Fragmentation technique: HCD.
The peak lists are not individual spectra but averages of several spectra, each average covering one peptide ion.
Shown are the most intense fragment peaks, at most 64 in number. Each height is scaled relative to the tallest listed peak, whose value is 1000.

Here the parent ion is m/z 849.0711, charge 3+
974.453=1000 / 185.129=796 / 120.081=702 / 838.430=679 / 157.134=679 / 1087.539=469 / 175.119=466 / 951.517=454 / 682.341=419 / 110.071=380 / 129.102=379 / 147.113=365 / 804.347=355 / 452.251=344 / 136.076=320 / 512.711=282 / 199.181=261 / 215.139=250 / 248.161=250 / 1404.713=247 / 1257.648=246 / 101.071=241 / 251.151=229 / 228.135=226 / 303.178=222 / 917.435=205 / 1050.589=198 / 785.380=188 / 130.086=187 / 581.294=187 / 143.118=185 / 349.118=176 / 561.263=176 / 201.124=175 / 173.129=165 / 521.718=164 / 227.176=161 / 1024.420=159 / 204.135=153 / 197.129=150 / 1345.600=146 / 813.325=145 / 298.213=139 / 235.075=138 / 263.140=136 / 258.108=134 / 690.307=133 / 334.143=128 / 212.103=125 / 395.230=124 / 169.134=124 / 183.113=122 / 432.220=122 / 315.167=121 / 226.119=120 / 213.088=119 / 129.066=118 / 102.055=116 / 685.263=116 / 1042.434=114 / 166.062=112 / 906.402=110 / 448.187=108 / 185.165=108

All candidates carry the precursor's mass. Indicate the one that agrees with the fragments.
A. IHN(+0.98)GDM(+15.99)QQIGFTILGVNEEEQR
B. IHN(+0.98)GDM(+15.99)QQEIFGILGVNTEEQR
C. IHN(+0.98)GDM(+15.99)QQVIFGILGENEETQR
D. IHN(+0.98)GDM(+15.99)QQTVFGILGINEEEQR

Candidate D. The matched b and y ions number 10 for A, 8 for B, 6 for C and 17 for D.

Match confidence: very strong, 99%
Peak assignments:
Q immonium	101.07
E immonium	102.06
H immonium	110.07
F immonium	120.08
y1	175.12
b4 2+	212.10
b2	251.15
y2	303.18
y3	432.22
b9-H2O 2+	512.71
b9 2+	521.72
y4	561.26
b6	685.26
y5	690.31
y6	804.35
b7	813.33
y7	917.44
y8	974.45
b9-H2O	1024.42
b9	1042.43
y9	1087.54
y11	1257.65
y12	1404.71